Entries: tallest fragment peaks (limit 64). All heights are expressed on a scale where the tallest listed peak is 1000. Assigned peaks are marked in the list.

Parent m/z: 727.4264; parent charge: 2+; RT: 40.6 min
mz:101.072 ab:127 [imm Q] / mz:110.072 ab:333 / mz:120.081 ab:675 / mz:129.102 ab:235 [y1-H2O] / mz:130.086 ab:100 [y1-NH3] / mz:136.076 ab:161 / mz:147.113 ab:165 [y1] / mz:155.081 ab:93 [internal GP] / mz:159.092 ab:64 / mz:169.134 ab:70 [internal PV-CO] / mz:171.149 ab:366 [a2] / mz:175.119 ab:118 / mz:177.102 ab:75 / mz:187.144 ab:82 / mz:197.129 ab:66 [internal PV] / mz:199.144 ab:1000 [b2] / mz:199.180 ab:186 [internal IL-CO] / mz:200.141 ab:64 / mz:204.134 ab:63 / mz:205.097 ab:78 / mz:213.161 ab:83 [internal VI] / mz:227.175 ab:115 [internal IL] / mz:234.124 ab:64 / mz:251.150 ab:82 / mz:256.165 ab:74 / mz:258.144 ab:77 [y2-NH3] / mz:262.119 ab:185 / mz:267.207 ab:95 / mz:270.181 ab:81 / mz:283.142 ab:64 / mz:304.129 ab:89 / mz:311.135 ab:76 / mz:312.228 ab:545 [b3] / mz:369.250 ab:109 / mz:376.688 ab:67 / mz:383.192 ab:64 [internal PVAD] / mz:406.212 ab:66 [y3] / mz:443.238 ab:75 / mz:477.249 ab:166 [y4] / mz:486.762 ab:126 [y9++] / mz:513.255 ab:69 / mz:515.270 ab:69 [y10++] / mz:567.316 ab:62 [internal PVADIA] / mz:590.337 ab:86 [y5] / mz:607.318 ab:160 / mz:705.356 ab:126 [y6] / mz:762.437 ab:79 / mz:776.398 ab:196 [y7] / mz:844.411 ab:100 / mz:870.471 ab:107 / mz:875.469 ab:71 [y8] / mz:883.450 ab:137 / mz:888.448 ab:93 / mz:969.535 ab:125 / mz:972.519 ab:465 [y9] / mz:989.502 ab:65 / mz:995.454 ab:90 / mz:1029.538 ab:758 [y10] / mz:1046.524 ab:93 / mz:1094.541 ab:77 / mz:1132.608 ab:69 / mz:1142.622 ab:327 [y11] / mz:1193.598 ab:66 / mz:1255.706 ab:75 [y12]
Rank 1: VVILGPVADIAMQK
ID confidence: confident, 99%
Precursor error: +0.6 ppm | Share of listed intensity explained: 59% | Protein match: Tight junction protein ZO-3 (TJP3, O95049) | Protein's organism: Homo sapiens | Residues whose order the peaks leave open: M12-Q13

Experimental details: The material is from Homo sapiens. Conditions of this sample: run type: fraction series; strain: Hep3B; material: cells; health: hepatocellular carcinoma; method: Q Exactive, data-dependent LC-MS/MS; fraction: fraction 15. Method used for fragmentation: HCD.